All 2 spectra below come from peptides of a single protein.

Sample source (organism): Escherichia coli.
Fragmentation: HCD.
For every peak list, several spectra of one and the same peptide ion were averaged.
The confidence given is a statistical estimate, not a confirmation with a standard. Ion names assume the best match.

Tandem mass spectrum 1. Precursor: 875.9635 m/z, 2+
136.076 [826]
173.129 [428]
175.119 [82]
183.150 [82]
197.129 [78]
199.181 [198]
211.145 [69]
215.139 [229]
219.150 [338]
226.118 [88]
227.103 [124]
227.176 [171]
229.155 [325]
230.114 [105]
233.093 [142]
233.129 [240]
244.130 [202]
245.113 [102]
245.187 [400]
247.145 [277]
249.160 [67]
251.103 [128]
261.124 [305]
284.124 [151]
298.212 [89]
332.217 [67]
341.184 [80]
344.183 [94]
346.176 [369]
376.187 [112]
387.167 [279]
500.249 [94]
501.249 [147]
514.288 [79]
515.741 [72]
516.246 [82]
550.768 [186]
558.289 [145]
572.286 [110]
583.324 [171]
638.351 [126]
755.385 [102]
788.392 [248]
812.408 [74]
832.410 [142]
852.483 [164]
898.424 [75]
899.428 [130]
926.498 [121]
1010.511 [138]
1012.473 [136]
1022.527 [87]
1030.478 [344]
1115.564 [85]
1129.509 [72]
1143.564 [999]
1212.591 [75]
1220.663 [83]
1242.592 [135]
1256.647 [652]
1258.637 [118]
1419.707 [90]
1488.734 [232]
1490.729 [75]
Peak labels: 245.187: y_2, 332.217: y_3, 852.483: y_7, 247.145: b_2, 755.385: b_7, 812.408: b_8, 899.428: b_9, 1030.478: b_10, 515.741: b_10++, 1143.564: b_11, 572.286: b_11++, 1256.647: b_12, 1419.707: b_13, 227.176: y_2-H2O, 1012.473: b_10-H2O, 1488.734: b_14-H2O, 219.150: a_2, 1115.564: a_11, 233.093: int. YS-H2O, 251.103: int. YS, 136.076: Imm-Y, 516.246: b_10++ isotope
Call: FVLSNGHGSMLIYSLL [0.99]

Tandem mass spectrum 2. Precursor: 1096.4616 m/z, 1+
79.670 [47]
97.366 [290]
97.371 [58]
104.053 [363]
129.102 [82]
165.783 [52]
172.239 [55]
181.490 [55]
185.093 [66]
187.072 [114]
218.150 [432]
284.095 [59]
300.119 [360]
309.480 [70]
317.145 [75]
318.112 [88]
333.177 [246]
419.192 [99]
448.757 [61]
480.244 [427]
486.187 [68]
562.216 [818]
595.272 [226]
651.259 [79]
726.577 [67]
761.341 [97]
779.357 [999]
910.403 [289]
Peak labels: 218.150: y_2, 333.177: y_3, 480.244: y_4, 595.272: y_5, 779.357: y_7, 910.403: y_8, 187.072: b_2, 318.112: b_3, 129.102: y_1-H2O, 761.341: y_7-H2O, 185.093: int. PS, 300.119: int. PSD, 562.216: int. PSDFD, 104.053: Imm-M
Call: GEMPSDFDAK [0.99]

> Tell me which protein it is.
Transketolase 1 (tktA, P27302).

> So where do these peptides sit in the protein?
FVLSNGHGSMLIYSLL (60-75), GEMPSDFDAK (331-340).

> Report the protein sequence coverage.
Residue count: 26 covered of 663 total (4%).